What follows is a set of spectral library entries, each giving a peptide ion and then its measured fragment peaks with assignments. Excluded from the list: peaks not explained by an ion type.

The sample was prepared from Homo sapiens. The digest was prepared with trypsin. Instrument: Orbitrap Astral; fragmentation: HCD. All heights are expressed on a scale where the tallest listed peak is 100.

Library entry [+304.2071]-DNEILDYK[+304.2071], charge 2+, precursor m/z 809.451
305.214	40	tag ion
420.238	47	b(1)
451.318	49	y(1)
534.281	36	b(2)
614.386	57	y(2)
663.324	100	b(3)
729.419	30	y(3)
842.496	68	y(4)
889.496	44	b(5)
1004.525	60	b(6)
Match confidence: very high

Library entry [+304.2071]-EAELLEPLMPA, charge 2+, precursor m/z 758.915
187.109	76	y(2)
434.254	18	b(1)
634.335	82	b(3)
747.417	39	b(4)
989.547	100	b(6)
Match confidence: very high

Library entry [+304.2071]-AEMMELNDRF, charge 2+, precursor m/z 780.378
112.086	12	R-NH3 immonium
305.214	9	tag ion
322.186	100	y(2)
348.255	9	a(1)
376.252	13	b(1)
392.132	15	int(EMM)
505.291	23	b(2)
534.232	15	y(4)-NH3
636.331	26	b(3)
664.340	23	y(5)
767.372	14	b(4)
771.371	14	prec-H2O++
793.381	10	y(6)
896.413	38	b(5)
1009.503	9	b(6)
1055.465	14	y(8)
1184.509	9	y(9)
Match confidence: very high